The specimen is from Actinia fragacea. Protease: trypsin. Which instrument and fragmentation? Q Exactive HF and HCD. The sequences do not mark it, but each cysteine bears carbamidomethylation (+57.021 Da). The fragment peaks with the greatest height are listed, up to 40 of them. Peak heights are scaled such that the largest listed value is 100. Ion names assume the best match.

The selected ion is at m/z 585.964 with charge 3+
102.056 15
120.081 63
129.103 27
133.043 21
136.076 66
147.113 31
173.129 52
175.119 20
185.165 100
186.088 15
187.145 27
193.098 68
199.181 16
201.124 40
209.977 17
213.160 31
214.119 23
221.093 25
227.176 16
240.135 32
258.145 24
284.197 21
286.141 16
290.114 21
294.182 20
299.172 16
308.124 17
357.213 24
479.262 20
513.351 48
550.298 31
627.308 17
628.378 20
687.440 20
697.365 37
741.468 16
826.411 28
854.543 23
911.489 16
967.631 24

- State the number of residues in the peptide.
  16 amino acid residues.

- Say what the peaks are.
  * 102.056 = imm. E
* 120.081 = imm. F
* 129.103 = y1-H2O
* 133.043 = imm. C(cam)
* 147.113 = y1
* 199.181 = a2
* 227.176 = b2
* 240.135 = y4^2
* 284.197 = b3
* 294.182 = y2
* 299.172 = int(LAN)
* 479.262 = y4
* 550.298 = y5
* 697.365 = y6
* 826.411 = y7

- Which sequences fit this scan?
  IIGTLANSCEFANAFK
Conf.: high, 99%

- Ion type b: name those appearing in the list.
  b2 and b3.

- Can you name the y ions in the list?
  y1, y2, y4, y5, y6 and y7.

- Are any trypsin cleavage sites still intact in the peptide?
  No missed sites.

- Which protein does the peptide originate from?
  Endothelin-converting enzyme 1-like (LOC116300271, A0A6P8IE76, Actinia tenebrosa), residues 727 to 742.